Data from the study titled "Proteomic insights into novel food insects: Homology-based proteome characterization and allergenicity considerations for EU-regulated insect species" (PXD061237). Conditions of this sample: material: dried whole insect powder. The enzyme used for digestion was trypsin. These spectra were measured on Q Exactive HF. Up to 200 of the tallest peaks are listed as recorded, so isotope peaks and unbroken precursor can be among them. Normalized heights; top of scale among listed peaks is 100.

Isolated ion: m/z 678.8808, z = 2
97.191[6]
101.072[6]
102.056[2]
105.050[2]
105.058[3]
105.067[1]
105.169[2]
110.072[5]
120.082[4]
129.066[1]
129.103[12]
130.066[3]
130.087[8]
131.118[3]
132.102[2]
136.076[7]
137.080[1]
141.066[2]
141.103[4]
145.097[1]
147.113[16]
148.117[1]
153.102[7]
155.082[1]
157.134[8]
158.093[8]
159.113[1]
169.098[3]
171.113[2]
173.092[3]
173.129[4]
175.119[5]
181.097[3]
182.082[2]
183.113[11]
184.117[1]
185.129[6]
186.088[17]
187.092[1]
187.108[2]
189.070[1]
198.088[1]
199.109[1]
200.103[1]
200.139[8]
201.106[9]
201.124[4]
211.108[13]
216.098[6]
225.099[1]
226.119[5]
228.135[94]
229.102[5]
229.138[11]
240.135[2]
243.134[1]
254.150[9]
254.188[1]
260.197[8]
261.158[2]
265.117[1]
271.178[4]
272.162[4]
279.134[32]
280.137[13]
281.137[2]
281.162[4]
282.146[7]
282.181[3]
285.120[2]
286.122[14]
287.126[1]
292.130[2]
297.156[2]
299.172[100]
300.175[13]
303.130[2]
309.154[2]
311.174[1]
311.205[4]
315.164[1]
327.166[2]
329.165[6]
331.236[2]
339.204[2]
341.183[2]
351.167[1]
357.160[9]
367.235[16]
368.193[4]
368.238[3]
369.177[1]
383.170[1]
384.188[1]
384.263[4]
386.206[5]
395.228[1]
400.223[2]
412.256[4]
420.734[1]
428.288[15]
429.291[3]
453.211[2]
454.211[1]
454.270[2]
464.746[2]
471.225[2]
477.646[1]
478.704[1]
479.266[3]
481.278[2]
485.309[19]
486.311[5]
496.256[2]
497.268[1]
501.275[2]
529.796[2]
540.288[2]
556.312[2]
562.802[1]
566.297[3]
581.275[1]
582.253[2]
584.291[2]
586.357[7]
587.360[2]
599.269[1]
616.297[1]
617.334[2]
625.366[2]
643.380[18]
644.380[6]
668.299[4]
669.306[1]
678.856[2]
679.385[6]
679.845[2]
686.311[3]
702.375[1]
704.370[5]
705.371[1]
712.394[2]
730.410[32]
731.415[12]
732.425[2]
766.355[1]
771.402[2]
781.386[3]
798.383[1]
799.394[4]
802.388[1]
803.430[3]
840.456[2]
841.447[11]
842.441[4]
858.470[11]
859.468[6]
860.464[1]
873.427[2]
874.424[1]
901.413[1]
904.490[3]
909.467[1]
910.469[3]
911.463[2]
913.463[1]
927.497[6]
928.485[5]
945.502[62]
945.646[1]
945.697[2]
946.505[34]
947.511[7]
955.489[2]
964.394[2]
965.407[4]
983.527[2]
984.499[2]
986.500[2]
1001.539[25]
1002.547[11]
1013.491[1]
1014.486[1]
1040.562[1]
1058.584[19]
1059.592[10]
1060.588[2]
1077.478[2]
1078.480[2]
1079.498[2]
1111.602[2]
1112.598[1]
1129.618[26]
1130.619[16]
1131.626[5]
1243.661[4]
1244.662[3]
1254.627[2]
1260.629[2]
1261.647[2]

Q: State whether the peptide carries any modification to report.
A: None to report.

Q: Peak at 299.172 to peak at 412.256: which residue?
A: Between the peaks lies a gap of 113.084, matching leucine or isoleucine (L/I), for which the residue mass is 113.084.

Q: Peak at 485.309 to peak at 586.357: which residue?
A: Peak-to-peak difference 101.048; matches threonine (T), residue mass 101.048.

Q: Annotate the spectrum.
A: 299.172: b3, 228.135: b2, 945.502: y10, 946.505: y10 isotope, 730.410: y8, 1129.618: y12, 1058.584: y11, 485.309: y5, 643.380: y7, 186.088: int(NA), 147.113: y1, 1130.619: y12 isotope, 428.288: y4, 300.175: b3 isotope, 211.108: b2-NH3, 129.103: y1-H2O, 731.415: y8 isotope, 858.470: y9, 841.447: y9-NH3, 229.138: b2 isotope, 183.113: int(LS-H2O), 1059.592: y11 isotope, 254.150: int(ALS-H2O), 157.134: int(AL-CO), 158.093: int(NA-CO), 200.139: a2, 260.197: y2, 130.087: y1-NH3, 947.511: y10 2nd isotope, 586.357: y6, 282.146: b3-NH3, 859.468: y9 isotope, 927.497: y10-H2O, 644.380: y7 isotope, 101.072: Imm-Q, 185.129: int(AL), 216.098: int(SQ), 226.119: int(GPA), 1131.626: y12 2nd isotope, 386.206: int(NALS), 486.311: y5 isotope, 1243.661: y13, 201.124: int(LS), 384.263: a4, 412.256: b4, 281.162: b3-H2O, 141.103: int(PA-CO), 272.162: int(ALS), 173.129: int(LS-CO), 271.178: a3, 169.098: int(PA), 1244.662: y13 isotope, 429.291: y4 isotope, 282.181: int(PAI), 771.402: b8, 339.204: int(GPAI), 1111.602: y12-H2O, 712.394: y8-H2O, 464.746: y10-NH3²⁺, 1060.588: y11 2nd isotope, 587.360: y6 isotope, 625.366: y7-H2O, 331.236: y3, 327.166: int(TGPA), 840.456: y9-H2O, 556.312: y12-H2O²⁺, 529.796: y11²⁺, 303.130: int(SQS), 285.120: int(SQS-H2O), 481.278: b5-H2O, 395.228: b4-NH3, 420.734: y9-H2O²⁺, 198.088: int(SQ-H2O), 148.117: y1 isotope, 184.117: int(LS-H2O) isotope, 155.082: int(GP), 1112.598: y12-H2O isotope, 187.092: int(NA) isotope

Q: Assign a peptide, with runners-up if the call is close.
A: INALSQSGTGPAIK (confident, 99%)

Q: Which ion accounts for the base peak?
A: m/z 299.172 is due to b3, that is, the first 3 residues (INA), charge 1+.